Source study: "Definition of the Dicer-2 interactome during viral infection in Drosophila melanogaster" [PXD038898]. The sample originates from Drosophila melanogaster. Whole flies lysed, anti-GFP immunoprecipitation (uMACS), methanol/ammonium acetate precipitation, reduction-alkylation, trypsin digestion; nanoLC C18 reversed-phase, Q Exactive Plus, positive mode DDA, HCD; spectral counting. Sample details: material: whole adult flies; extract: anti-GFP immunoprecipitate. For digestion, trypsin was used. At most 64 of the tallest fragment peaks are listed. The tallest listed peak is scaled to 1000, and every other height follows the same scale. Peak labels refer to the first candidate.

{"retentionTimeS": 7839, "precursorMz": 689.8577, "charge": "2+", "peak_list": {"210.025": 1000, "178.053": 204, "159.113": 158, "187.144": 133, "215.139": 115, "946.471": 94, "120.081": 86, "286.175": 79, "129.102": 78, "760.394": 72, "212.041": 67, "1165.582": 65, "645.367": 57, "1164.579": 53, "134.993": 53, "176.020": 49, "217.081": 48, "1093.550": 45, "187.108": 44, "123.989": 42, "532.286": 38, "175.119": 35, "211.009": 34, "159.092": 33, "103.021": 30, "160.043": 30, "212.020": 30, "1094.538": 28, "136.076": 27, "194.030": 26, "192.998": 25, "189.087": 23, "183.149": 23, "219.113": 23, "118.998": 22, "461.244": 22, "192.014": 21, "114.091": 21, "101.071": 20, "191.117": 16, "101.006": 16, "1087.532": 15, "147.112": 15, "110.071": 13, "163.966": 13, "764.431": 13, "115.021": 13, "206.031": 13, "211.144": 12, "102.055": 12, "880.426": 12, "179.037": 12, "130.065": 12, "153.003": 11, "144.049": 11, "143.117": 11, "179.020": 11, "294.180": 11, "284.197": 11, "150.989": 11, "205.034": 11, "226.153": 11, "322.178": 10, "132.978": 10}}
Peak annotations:
imm Q: 101.071
imm F: 120.081
imm W: 159.092
y1: 175.119
a2: 187.144
b2: 215.139
b3: 286.175
y4: 461.244
y5: 532.286
y6: 645.367
y7: 760.394
y8: 946.471
y9: 1093.550
y10: 1164.579
y10+i: 1165.582
Possible sequences: {"TLAFWDIATGQR": "confident, 99%"}
Modified residues: none
Formula: C63H95N17O18
Precursor error: -2.4 ppm
Intensity explained: 28%
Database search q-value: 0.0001
Source protein: U5 small nuclear ribonucleoprotein 40 kDa protein (Dmel\CG3436, Q9VPL0)
Residues: 121-132
Taxon: Drosophila melanogaster